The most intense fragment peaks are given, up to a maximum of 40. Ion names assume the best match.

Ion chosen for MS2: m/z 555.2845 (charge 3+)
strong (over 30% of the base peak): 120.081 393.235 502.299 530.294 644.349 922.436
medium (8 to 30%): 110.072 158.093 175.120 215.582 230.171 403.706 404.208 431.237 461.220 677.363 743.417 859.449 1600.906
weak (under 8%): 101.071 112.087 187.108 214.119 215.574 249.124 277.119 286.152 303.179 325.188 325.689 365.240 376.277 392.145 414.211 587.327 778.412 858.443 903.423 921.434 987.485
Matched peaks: imm. Q = 101.071, imm. H = 110.072, imm. R-NH3 = 112.087, imm. F = 120.081, y1-NH3 = 158.093, y1 = 175.120, int(VGG) = 214.119, cleaved tag = 230.171, int(FE-CO) = 249.124, int(FE) = 277.119, y3-NH3 = 286.152, y3 = 303.179, a1 = 365.240, int(FED) = 392.145, b1 = 393.235, b4++ = 403.706, y4-NH3 = 414.211, y4 = 431.237, b5++ = 461.220, a2 = 502.299, b2 = 530.294, y6 = 587.327, y7 = 644.349, b3 = 677.363, y8 = 743.417, y9 = 858.443, b5-H2O = 903.423, b5 = 921.434, y10 = 987.485
Interpretation: (+229.16)-YHFEDVGGVQGAR - secure, 99%
Chemical formula: C71[13C]4H111N20[15N]O22; Theoretical neutral mass: 1662.8317 Da; Precursor error: -0.0 ppm; Matched intensity: 84%; Backbone bonds with an ion: 10 of 12; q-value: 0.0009; From protein: Ran guanine nucleotide release factor (RANGRF, Q9HD47); Residues: 66-78; Organism: Homo sapiens

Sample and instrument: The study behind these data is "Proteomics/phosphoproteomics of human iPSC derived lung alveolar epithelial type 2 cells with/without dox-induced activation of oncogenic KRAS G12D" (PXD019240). The sample comes from Homo sapiens. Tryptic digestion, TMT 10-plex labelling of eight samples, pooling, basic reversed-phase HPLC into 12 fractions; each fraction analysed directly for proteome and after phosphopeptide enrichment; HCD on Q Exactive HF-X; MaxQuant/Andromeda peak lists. Recorded for this sample: strain: iPSC line with NKX2-1 GFP and SFTPC tdTomato reporters; material: iPSC-derived alveolar epithelial type 2 cells; genotype: doxycycline-inducible KRAS G12D in AAVS1; extract: whole proteome; tmt mix: doxycycline vs vehicle. The proteins underwent trypsin digestion. MS/MS acquired on Q Exactive HF-X. Note that fragments of known charge are reported as if singly charged.